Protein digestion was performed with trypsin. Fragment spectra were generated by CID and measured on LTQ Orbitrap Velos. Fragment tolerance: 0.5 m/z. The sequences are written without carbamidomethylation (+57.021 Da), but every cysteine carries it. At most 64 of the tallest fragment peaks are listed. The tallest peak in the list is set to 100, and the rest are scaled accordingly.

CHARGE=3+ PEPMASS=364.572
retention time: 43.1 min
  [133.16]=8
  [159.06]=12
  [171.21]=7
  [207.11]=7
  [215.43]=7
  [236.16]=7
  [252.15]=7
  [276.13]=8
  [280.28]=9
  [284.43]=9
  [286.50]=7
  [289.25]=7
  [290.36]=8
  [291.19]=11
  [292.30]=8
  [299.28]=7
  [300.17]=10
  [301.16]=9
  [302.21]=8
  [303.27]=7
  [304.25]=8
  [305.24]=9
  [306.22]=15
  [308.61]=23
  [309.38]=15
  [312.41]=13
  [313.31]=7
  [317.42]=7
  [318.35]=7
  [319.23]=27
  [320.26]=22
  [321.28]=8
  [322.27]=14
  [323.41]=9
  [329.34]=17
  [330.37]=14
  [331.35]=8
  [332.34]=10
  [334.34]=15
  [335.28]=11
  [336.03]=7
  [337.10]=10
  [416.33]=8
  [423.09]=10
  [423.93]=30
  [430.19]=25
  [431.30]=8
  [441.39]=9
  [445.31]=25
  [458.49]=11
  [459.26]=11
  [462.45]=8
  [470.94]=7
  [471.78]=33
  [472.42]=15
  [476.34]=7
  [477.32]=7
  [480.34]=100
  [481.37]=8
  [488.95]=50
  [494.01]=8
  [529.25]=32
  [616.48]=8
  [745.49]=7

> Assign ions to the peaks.
y3 +FK[+4.0251]K[+4.0251] 430.19, y4 +W 616.48, y5 +E 745.49, y6²⁺ +T 423.93, y7²⁺ +L 480.34, b4 476.34, b7²⁺ +WFK[+4.0251] 471.78, b3-H2O 329.34, a3 319.23, immonium W 159.06, y3+i 431.30

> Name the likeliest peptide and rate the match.
K[+4.0251]LTEWFK[+4.0251]K[+4.0251], probability 0.99

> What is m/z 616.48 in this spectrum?
The signal at m/z 616.48 corresponds to y4, namely the last 4 residues (WFKK), charge 1+.

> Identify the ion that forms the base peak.
m/z 480.34 is due to y7²⁺, that is, the last 7 residues (LTEWFKK), charge 2+.